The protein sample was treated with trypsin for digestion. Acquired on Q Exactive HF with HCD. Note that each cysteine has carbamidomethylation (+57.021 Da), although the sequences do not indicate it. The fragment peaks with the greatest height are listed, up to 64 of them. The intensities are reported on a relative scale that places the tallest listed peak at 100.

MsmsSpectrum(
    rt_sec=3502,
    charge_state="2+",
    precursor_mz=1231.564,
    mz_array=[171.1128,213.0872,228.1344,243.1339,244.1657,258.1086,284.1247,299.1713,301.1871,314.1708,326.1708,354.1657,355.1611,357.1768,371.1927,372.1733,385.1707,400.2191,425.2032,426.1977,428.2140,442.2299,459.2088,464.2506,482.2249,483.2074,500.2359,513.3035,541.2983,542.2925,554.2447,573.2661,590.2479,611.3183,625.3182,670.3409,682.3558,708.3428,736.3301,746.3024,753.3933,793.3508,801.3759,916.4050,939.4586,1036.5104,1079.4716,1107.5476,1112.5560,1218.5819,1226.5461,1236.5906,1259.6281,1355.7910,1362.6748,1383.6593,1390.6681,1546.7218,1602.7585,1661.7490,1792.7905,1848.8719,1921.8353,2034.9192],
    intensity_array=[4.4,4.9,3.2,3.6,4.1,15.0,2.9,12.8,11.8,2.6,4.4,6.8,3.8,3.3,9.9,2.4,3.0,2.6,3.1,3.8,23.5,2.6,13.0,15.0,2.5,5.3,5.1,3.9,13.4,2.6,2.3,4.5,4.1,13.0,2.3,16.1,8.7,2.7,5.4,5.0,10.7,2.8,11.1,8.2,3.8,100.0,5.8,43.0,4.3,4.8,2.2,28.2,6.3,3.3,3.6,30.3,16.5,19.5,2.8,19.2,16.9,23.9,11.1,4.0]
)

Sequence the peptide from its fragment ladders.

Precursor neutral mass is 2461.113 Da (m/z 1231.564, charge state 2+).

From a start of water plus a proton (19.018), the y ions read from the C-terminal end:
y2 244.1657: +225.1479 = tentatively K + P, order unknown
y3 301.1871: +57.0214 = G
y4 464.2506: +163.0635 = Y
y5 611.3183: +147.0677 = F
y6 682.3558: +71.0375 = A
y7 753.3933: +71.0375 = A
y 939.4586: +186.0653 = tentatively W, or A + D, or E + G, order unknown
y 1036.5104: +97.0518 = P
y 1107.5476: +71.0372 = A
y 1236.5906: +129.0430 = E
y 1383.6593: +147.0687 = F
y 1546.7218: +163.0625 = Y
y 1661.7490: +115.0272 = D
y 1792.7905: +131.0415 = M
y 1921.8353: +129.0448 = E
y 2034.9192: +113.0839 = L/I
Step from the final y ion to the whole peptide (MH+): 427.20 = a gap, not read here

b series, read from the N-terminus, beginning at a proton (1.007):
b2 171.1128: +170.1055 = tentatively A + V, or G + L/I, order unknown
b3 299.1713: +128.0585 = Q
b4 428.2140: +129.0427 = E
b5 541.2983: +113.0843 = L/I
b6 670.3409: +129.0426 = E
b7 801.3759: +131.0350 = M
b8 916.4050: +115.0291 = D
b9 1079.4716: +163.0666 = Y
b10 1226.5461: +147.0745 = F

These singly charged ions give only part of the sequence: (170.1055 Da)QELEMDYFEAP(186.0653 Da)AAFYG(225.1479 Da). Mass does not tell L from I, so L stands for either.

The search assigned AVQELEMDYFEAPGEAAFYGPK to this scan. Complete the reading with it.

AV accounts for the 170.1055 gap (calc. 170.106).
GE accounts for the 186.0653 gap (calc. 186.064).
PK accounts for the 225.1479 gap (calc. 225.148).
Whole peptide: calculated 2461.115 Da, measured 2461.113.

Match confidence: 0.99
Assigned peaks:
- y10, 1036.5104
- y11, 1107.5476
- y13, 1383.6593
- y12, 1236.5906
- b4, 428.2140
- y14, 1546.7218
- y15, 1661.7490
- y16, 1792.7905
- b6, 670.3409
- y4, 464.2506
- internal QE, 258.1086
- b5, 541.2983
- y5, 611.3183
- b3, 299.1713
- y3, 301.1871
- b7, 801.3759
- y17, 1921.8353
- y7, 753.3933
- internal QEL, 371.1927
- y6, 682.3558
- b8, 916.4050
- b9, 1079.4716
- internal QELE, 500.2359
- y12-H2O, 1218.5819
- internal PGEAAF, 573.2661
- b2, 171.1128
- y2, 244.1657
- y18, 2034.9192
- a5, 513.3035
- y9, 939.4586
- internal EAPG, 355.1611
- internal PGEAA, 426.1977
- internal EL, 243.1339
- internal VQE, 357.1768
- internal VQ, 228.1344
- internal PGE, 284.1247
- a4, 400.2191
- b10, 1226.5461